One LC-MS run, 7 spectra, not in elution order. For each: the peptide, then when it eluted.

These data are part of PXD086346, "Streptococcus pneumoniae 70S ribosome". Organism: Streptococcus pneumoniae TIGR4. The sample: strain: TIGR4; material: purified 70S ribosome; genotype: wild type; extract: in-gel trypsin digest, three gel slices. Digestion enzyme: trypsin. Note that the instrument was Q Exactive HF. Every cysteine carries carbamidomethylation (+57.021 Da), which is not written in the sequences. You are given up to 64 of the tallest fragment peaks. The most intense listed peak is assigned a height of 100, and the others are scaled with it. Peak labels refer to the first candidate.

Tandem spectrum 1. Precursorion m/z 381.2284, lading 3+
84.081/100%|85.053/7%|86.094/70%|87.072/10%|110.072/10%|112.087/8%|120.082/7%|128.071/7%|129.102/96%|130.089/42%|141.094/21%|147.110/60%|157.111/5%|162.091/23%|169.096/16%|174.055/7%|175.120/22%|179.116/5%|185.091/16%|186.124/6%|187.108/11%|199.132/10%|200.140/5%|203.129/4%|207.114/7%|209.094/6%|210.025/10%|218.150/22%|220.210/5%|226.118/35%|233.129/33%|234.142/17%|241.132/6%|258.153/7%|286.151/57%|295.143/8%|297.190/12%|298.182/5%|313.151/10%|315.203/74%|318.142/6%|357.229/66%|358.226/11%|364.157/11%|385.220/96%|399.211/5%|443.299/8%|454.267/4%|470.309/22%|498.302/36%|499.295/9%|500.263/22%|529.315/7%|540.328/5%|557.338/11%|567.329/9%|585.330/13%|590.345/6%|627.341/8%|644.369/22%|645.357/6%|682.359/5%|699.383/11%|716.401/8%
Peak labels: 84.081: immonium K-NH3; 86.094: immonium L/I; 112.087: immonium R-NH3; 129.102: y1-H2O; 147.110: y1; 169.096: int. PA; 200.140: y2-H2O; 218.150: y2; 258.153: a2; 286.151: b2; 297.190: y3-H2O; 298.182: y3-NH3; 315.203: y3; 357.229: a3; 385.220: b3; 443.299: y4; 470.309: a4; 498.302: b4; 557.338: y5; 567.329: b5-H2O; 585.330: b5; 627.341: y6-NH3; 644.369: y6; 682.359: b6-NH3; 699.383: b6
Candidate: REVLSNKPAK, probability 99%
RT: 12.3 min

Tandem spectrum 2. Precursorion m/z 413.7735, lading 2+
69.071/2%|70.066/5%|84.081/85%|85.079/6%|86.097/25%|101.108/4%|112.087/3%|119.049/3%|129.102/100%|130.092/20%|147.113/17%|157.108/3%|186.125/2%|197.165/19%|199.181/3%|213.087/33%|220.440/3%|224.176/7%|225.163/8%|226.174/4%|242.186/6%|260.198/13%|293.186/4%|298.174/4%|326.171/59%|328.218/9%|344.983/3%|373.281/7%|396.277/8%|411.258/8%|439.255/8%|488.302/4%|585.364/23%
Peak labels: 70.066: immonium P; 84.081: immonium K-NH3; 86.097: immonium L/I; 101.108: a1; 129.102: y1-H2O; 147.113: y1; 224.176: b2-H2O; 225.163: b2-NH3; 242.186: b2; 260.198: y2; 293.186: y5^2; 326.171: int. LPD; 373.281: y3; 439.255: int. LPDI; 488.302: y4; 585.364: y5
Candidate: KLPDIIK, probability 99%
RT: 49.3 min

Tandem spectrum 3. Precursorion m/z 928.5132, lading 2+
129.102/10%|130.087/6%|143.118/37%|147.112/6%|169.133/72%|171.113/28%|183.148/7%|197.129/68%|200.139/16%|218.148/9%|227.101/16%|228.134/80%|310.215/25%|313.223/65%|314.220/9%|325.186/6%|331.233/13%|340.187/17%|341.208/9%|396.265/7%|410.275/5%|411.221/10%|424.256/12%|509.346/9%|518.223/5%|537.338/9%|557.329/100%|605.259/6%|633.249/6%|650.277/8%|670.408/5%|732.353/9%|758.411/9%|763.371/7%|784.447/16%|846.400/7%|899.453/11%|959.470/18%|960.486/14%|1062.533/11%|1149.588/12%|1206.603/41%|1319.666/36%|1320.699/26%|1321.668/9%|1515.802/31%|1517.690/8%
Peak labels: 129.102: y1-H2O; 130.087: y1-NH3; 143.118: a2; 147.112: y1; 169.133: int. PV-CO; 171.113: b2; 197.129: int. PV; 200.139: a3; 218.148: y2; 227.101: int. PE; 228.134: b3; 310.215: int. IPV; 313.223: y3-H2O; 325.186: int. NLP; 331.233: y3; 340.187: int. LPE; 411.221: int. PELA; 509.346: a6; 537.338: b6; 557.329: y5; 670.408: y6; 758.411: y14^2; 784.447: y7; 1062.533: y9; 1149.588: y10; 1206.603: y11; 1319.666: y12; 1515.802: y14
Candidate: LGGIPVLGSYDNLPELAK, probability 99%
RT: 82.1 min

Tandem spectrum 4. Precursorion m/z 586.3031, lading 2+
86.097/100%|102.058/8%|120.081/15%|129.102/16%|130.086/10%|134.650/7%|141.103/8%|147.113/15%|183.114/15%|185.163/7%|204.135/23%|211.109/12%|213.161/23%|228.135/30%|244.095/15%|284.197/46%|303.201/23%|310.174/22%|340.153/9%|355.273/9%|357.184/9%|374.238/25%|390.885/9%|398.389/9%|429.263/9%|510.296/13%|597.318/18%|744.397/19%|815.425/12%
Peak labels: 86.097: immonium L/I; 120.081: immonium F; 129.102: y1-H2O; 130.086: y1-NH3; 147.113: y1; 211.109: b2-NH3; 228.135: b2; 244.095: int. NE; 310.174: y2; 340.153: b3-NH3; 357.184: b3; 510.296: y4; 597.318: y5; 744.397: y6; 815.425: y7
Candidate: INEAFSSLYK, probability 99%
RT: 58.3 min

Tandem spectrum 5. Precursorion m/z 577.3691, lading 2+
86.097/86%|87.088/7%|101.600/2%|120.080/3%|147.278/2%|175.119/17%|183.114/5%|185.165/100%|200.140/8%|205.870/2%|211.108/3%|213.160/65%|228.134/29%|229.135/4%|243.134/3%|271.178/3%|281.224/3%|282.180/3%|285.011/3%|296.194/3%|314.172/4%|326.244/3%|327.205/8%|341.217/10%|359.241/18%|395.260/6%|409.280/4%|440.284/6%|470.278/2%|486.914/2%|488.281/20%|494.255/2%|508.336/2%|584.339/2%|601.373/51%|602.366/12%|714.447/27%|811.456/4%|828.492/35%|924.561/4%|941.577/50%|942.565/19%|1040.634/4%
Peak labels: 86.097: immonium L/I; 175.119: y1; 185.165: a2; 200.140: int. LN-CO; 213.160: b2; 228.134: int. LN; 229.135: int. LN 13C; 243.134: int. LE; 271.178: y2-NH3; 314.172: int. LEA; 326.244: b3; 327.205: int. VLN; 341.217: int. LNI; 359.241: y3; 440.284: b4; 470.278: y4-H2O; 488.281: y4; 584.339: y5-NH3; 601.373: y5; 714.447: y6; 811.456: y7-NH3; 828.492: y7; 924.561: y8-NH3; 941.577: y8; 1040.634: y9
Candidate: IVLNILEAIR, probability 99%
RT: 87.5 min

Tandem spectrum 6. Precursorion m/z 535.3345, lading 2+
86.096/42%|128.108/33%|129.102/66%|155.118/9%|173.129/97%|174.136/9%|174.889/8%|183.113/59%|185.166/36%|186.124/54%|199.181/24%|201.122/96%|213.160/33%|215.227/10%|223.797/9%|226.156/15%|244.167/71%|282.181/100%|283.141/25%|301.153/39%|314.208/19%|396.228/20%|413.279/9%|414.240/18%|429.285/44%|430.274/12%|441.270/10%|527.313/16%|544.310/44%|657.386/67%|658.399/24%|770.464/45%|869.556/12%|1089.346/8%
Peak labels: 86.096: immonium L/I; 129.102: y1-H2O; 173.129: a2; 183.113: b2-H2O; 185.166: int. VL-CO; 186.124: int. GK; 201.122: b2; 213.160: int. VL; 226.156: y2-H2O; 244.167: y2; 282.181: b3-H2O; 301.153: int. DGK; 314.208: int. TVL; 413.279: b4; 429.285: y4; 441.270: int. VLID; 544.310: y5; 657.386: y6; 770.464: y7; 869.556: y8
Candidate: VTVLIDGKPK, probability 99%
RT: 41.7 min

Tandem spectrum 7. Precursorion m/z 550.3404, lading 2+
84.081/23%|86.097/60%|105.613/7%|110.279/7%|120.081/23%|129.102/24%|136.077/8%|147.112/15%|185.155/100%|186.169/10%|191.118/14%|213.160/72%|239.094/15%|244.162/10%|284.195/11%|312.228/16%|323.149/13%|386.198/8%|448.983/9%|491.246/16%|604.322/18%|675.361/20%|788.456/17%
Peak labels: 84.081: immonium K-NH3; 86.097: immonium L/I; 129.102: y1-H2O; 147.112: y1; 213.160: b2; 284.195: int. VLA; 312.228: b3; 386.198: y3-H2O; 491.246: y4; 604.322: y5; 675.361: y6; 788.456: y7
Candidate: VLVLALSQEK, probability 99%
RT: 61.9 min